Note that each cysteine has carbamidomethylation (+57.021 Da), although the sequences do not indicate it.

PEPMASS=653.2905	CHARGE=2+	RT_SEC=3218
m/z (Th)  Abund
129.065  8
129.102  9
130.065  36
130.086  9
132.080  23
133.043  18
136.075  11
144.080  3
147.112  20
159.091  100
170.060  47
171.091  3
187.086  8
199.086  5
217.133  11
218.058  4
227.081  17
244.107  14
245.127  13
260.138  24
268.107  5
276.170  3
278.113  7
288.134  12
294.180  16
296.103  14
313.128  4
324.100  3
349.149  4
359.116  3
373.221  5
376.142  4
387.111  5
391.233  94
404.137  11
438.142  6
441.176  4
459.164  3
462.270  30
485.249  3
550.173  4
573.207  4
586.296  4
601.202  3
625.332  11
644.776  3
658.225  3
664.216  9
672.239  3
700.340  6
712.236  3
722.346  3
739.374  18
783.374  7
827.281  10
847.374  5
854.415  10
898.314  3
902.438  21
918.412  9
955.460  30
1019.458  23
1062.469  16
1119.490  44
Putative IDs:
1. WGCYNYAPFK 99%
Chemical formula: C63H80N14O15S
Calculated monoisotopic mass: 1304.5648 Da
Precursor mass error: +1.2 ppm
Explained intensity: 63%
Cleavages seen: 9 of 9
Protein: Uncharacterized protein LOC116303202 (LOC116303202, A0A6P8INZ5)
Identified fragments:
y1-H2O 129.102
y1-NH3 130.086
immonium C(cam) 133.043
immonium Y 136.075
y1 147.112
immonium W 159.091
internal PF-CO 217.133
internal GC 218.058
b2 244.107
internal PF 245.127
y2-H2O 276.170
internal YN 278.113
y2 294.180
internal CY-CO 296.103
internal CY 324.100
internal NYA 349.149
y3-H2O 373.221
a3 376.142
y3 391.233
b3 404.137
internal CYN 438.142
internal YNY 441.176
y4 462.270
internal CYNY 601.202
y5 625.332
precursor-NH3++ 644.776
b5-NH3 664.216
y6-NH3 722.346
y6 739.374
b6-NH3 827.281
b7-NH3 898.314
y7 902.438
y8 1062.469
y9 1119.490
Probably mixed in: TWTAM(ox)NTYFR (2+), giving b2 288.134, y3 485.249, y4 586.296, y5 700.340, y6 847.374, y7 918.412, y8 1019.458

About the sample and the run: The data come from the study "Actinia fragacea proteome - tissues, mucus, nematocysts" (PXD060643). Organism of origin: Actinia fragacea. Recorded for this sample: material: nematocysts; extract: SDT buffer protein extract, trypsin digest. Cleaved with trypsin. Instrument: Q Exactive HF.